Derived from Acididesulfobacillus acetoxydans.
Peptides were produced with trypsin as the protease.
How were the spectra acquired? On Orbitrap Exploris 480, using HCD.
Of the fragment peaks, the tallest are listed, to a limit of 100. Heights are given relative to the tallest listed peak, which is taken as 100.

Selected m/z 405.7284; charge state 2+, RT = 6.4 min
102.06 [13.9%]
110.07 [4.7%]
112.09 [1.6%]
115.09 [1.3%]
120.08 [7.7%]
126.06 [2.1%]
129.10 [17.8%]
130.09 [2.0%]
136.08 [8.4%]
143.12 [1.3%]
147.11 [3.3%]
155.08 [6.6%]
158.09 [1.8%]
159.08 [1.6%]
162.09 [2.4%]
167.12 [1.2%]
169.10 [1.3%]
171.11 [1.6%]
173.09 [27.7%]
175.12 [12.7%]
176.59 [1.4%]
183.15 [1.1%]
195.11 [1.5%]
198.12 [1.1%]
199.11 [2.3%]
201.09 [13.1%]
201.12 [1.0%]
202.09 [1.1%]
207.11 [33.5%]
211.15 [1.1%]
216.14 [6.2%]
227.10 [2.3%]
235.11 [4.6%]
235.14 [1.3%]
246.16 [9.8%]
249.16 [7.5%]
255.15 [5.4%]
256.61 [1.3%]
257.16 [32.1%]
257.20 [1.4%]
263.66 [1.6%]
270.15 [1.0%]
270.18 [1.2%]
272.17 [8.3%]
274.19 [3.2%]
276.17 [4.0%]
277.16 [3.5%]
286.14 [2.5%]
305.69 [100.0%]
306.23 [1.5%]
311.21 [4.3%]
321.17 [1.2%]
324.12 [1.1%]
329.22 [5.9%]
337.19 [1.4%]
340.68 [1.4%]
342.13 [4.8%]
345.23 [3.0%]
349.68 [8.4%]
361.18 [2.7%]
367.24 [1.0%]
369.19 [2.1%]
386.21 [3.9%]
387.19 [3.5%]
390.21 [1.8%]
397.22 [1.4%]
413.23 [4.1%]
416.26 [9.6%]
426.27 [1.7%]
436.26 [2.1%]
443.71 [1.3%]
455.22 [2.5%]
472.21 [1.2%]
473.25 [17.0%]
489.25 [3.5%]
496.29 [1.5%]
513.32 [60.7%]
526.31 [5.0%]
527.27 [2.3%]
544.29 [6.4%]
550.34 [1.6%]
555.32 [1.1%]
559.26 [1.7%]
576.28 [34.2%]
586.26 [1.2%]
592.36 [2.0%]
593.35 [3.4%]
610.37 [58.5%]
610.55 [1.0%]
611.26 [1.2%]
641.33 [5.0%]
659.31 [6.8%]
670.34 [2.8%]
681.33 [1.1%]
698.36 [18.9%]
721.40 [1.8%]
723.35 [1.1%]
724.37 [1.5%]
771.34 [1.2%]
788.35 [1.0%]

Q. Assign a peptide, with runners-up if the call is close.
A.
1. AEPPAAVR (99%)

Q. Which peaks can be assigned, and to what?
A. E immonium (102.06), R-NH3 immonium (112.09), int(AV-CO) (143.12), y_1-NH3 (158.09), int(PP-CO) (167.12), int(PA) (169.10), int(AV) (171.11), a_2 (173.09), y_1 (175.12), int(PP) (195.11), int(EP-CO) (199.11), b_2 (201.09), int(EP) (227.10), y_5 2+ (257.16), a_3 (270.15), y_2 (274.19), y_6 2+ (305.69), int(PPAA) (337.19), y_3 (345.23), precursor-NH3 2+ (397.22), y_4 (416.26), int(PPAAV) (436.26), y_5-NH3 (496.29), y_5 (513.32), y_6-NH3 (593.35), y_6 (610.37), y_7-H2O (721.40)
Probable second peptide in the scan: SFSQDAR/2 at m/z 405.69, with b_2 (235.11), y_2 (246.16), y_3 (361.18), y_4 (489.25), y_5 (576.28), y_6 (723.35)